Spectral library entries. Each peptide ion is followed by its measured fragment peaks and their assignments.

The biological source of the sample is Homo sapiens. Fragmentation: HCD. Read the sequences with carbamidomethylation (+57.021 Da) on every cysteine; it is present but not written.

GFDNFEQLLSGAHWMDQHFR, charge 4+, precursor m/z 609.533
<peaks>
- 102.055(13) "imm. E"
- 110.072(18) "imm. H"
- 120.081(100) "imm. F"
- 175.119(11) "y1"
- 177.103(74) "a2"
- 185.165(5)
- 201.124(14) "int. LS"
- 205.097(27) "b2"
- 213.160(4)
- 217.134(5)
- 219.149(8)
- 229.118(24)
- 230.078(19) "int. DN"
- 240.098(5) "int. EQ-H2O"
- 245.129(20)
- 249.124(4) "int. FE-CO"
- 258.109(12) "int. EQ"
- 262.120(4) "int. NF"
- 277.119(9) "int. FE"
- 303.896(18)
- 322.189(10) "y2"
- 328.188(9)
- 353.157(9) "int. SGAH"
- 353.183(9)
- 358.213(21)
- 377.145(4) "int. FDN"
- 389.692(13)
- 417.141(4) "b4-NH3"
- 421.172(9)
- 459.246(5) "y3"
- 520.241(9)
- 521.277(10)
- 570.280(5) "y4-NH3"
- 578.761(16) "y8++"
- 587.305(16) "y4"
- 642.790(21) "y10++"
- 649.335(22)
- 677.298(10) "y11-H2O++"
- 686.304(66) "y11++"
- 702.334(12) "y5"
- 733.843(4) "y12-H2O++"
- 742.846(46) "y12++"
- 748.349(9)
- 750.379(5)
- 761.352(5)
- 778.377(90)
- 799.385(23) "y13++"
- 807.357(23)
- 833.373(21) "y6"
- 849.450(11)
- 854.903(14) "y14-NH3++"
- 863.416(4) "y14++"
- 863.913(9)
- 877.444(52)
- 910.922(5)
- 918.938(5) "y15-H2O++"
- 919.431(12) "y15-NH3++"
- 927.939(9) "y15++"
- 928.440(14) "y15++ isotope"
- 989.579(5)
- 1019.450(41) "y7"
- 1105.557(28)
- 1156.509(9) "y8"
- 1284.578(4) "y10"
</peaks>
ID confidence: very strong

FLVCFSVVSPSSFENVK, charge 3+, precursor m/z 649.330
<peaks>
- 101.072(23)
- 102.055(11) "imm. E"
- 110.072(17)
- 120.081(100) "imm. F"
- 129.066(30)
- 129.102(65) "y1-H2O"
- 130.064(9)
- 130.087(11) "y1-NH3"
- 132.102(16)
- 133.043(7) "imm. C(cam)"
- 136.076(24)
- 143.118(8)
- 147.113(13) "y1"
- 157.097(19)
- 159.092(43)
- 173.129(13)
- 175.120(11)
- 183.113(6)
- 185.092(13)
- 185.165(7)
- 187.108(31)
- 187.144(7)
- 201.124(18)
- 207.113(6)
- 215.139(7)
- 229.119(8)
- 233.165(30) "a2"
- 235.107(7)
- 244.093(57)
- 247.128(13)
- 260.107(11)
- 261.160(24) "b2"
- 272.176(7)
- 276.172(7)
- 280.112(8)
- 300.171(6)
- 306.160(6)
- 308.106(7)
- 315.166(14)
- 316.168(19)
- 343.161(6) "int. ENV"
- 360.225(15) "b3"
- 377.128(14) "int. CFS-H2O"
- 395.138(6) "int. CFS"
- 429.251(13)
- 447.235(7)
- 454.229(17) "y8++"
- 476.195(9)
- 489.267(9) "y4"
- 503.256(6)
- 528.319(7)
- 592.295(7)
- 593.295(7)
- 618.359(6)
- 619.357(6)
- 636.336(9) "y5"
- 723.365(16) "y6"
- 761.343(6)
- 766.425(8)
- 810.397(25) "y7"
- 820.391(8)
- 907.451(24) "y8"
- 953.508(7)
- 994.488(10) "y9"
</peaks>
ID confidence: very strong

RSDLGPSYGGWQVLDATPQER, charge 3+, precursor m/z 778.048
<peaks>
- 101.071(16) "imm. Q"
- 110.072(31)
- 115.087(6)
- 120.081(47)
- 129.102(46)
- 130.065(28)
- 130.086(11)
- 132.081(8)
- 136.076(47) "imm. Y"
- 143.118(8) "int. LG-CO"
- 147.113(20)
- 159.092(100) "imm. W"
- 169.134(8)
- 170.060(8)
- 171.113(7) "int. LG"
- 173.128(8)
- 175.119(31) "y1"
- 183.113(8)
- 185.092(7) "int. PS"
- 185.165(11) "int. VL-CO"
- 187.087(11)
- 197.128(7)
- 200.139(9)
- 201.124(10) "int. DL-CO"
- 213.087(12)
- 213.160(7) "int. VL"
- 226.118(14) "int. PQ"
- 229.118(7) "int. DL"
- 244.110(11) "int. GW"
- 246.181(19)
- 298.117(8)
- 301.129(11) "int. GGW"
- 315.145(9) "int. WQ"
- 332.144(12)
- 359.167(19) "b3"
- 359.263(7)
- 414.213(11) "y3-H2O"
- 416.253(8)
- 420.122(60)
- 472.253(12) "b4"
- 505.211(15)
- 512.246(19) "b5-NH3"
- 529.273(74) "b5"
- 533.206(30)
- 586.292(7)
- 630.320(28) "y5"
- 657.332(6)
- 683.346(7) "y6-H2O"
- 695.349(9) "b7-H2O"
- 701.357(63) "y6"
- 713.358(16) "b7"
- 805.385(7)
- 816.384(63) "y7"
- 844.493(6)
- 848.426(12) "a8"
- 876.420(17) "b8"
- 929.469(57) "y8"
- 933.441(15) "b9"
- 962.467(7) "a10"
- 990.464(50) "b10"
- 1028.539(25) "y9"
- 1148.550(12) "a11"
- 1176.545(16) "b11"
- 1304.600(11) "b12"
</peaks>
ID confidence: very strong